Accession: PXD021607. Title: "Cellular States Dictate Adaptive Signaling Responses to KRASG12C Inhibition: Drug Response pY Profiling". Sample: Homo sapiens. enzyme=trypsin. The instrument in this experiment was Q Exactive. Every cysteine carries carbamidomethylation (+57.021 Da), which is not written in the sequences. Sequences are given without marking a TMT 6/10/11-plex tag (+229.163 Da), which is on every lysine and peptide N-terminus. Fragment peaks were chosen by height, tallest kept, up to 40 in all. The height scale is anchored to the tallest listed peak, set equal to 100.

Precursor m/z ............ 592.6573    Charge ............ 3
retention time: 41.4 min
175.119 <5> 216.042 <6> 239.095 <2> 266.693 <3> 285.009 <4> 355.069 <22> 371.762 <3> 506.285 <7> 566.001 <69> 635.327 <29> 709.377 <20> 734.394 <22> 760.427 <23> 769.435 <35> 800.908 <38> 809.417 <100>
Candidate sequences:
* EFEVY(ph)GPIKR | 0.99
PTMs: phosphorylation on Y5
Elemental formula: C74[13C]8H129N16[15N]2O23P
Error: +4.3 ppm
Cleavages seen: 7 of 9
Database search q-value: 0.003
Taxon: Homo sapiens
Precursor neutral mass: 1774.950 Da
Fragment annotation:
- y1, 175.119
- imm. Y(ph), 216.042
- y2++, 266.693
- y4++, 371.762
- b2, 506.285
- b3, 635.327
- y9++, 709.377
- b4, 734.394